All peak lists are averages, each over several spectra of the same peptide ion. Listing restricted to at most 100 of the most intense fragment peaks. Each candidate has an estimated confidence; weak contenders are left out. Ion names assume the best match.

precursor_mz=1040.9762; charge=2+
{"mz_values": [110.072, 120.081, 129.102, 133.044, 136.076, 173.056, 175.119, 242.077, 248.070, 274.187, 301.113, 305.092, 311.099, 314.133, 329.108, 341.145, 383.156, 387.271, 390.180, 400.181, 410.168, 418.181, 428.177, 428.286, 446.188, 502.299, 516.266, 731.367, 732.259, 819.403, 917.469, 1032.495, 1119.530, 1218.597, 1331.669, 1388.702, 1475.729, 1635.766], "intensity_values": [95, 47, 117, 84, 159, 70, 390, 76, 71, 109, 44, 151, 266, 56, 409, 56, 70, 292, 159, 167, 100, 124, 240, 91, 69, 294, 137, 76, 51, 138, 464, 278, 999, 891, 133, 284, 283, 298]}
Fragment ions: {"y1": 175.119, "y2": 274.187, "y3": 387.271, "y4": 502.299, "y6": 731.367, "y8": 917.469, "y9": 1032.495, "y10": 1119.530, "y11": 1218.597, "y12": 1331.669, "y13": 1388.702, "y14": 1475.729, "y15": 1635.766, "b2": 173.056, "b5": 446.188, "b3-H2O": 242.077, "b4-H2O": 329.108, "b5-H2O": 428.177, "b8-H2O": 732.259, "C(cam)S internal": 248.070, "C(cam)SG internal": 305.092, "C(cam)SGI internal": 418.181, "imm(C(cam))": 133.044}
Possible peptides:
1. DGSSVC(cam)SGIVSDVSNDDIVR: 0.99
Elemental formula: C82H137N25O36S | Theoretical neutral mass: 2079.9379 Da | Share of listed intensity explained: 78% | From protein: D-allose import ATP-binding protein AlsA (alsA, P32721) | Protein's organism: Escherichia coli

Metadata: Species: Escherichia coli. MS2 fragmentation method: HCD.